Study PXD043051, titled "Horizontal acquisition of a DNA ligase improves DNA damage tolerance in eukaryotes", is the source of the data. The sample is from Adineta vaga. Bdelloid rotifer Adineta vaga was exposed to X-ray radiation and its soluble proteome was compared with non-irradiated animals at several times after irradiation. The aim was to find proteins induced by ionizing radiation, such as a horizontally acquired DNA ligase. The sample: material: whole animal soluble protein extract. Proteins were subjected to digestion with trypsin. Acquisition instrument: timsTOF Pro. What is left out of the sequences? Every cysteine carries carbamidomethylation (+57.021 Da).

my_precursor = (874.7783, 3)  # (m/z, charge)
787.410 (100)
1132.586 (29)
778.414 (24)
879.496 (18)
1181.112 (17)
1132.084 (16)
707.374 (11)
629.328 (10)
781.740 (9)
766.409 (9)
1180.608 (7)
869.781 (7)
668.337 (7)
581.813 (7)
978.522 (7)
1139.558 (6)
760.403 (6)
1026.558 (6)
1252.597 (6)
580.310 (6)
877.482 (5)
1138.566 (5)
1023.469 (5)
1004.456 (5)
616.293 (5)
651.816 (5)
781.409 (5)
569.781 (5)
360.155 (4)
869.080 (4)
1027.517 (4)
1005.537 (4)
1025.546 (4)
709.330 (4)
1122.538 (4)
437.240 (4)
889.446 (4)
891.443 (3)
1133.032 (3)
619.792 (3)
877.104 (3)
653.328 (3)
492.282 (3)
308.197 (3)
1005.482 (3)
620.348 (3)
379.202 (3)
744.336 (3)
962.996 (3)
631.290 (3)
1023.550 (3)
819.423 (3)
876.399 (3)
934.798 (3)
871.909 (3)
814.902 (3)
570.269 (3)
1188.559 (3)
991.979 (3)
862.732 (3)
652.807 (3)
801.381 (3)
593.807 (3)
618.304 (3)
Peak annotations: 1025.546 -> y(8)+, 581.813 -> y(9)++, 1132.084 -> y(19)++, 1180.608 -> y(20)++, 787.410 -> y(20)+++, 360.155 -> b(3)+, 1132.586 -> y(19)++ iso1, 1181.112 -> y(20)++ iso1
Top candidate: DFPPIENTNLYGVHPFHINIER (confidence 0.60)
Measured neutral mass: 2621.313 Da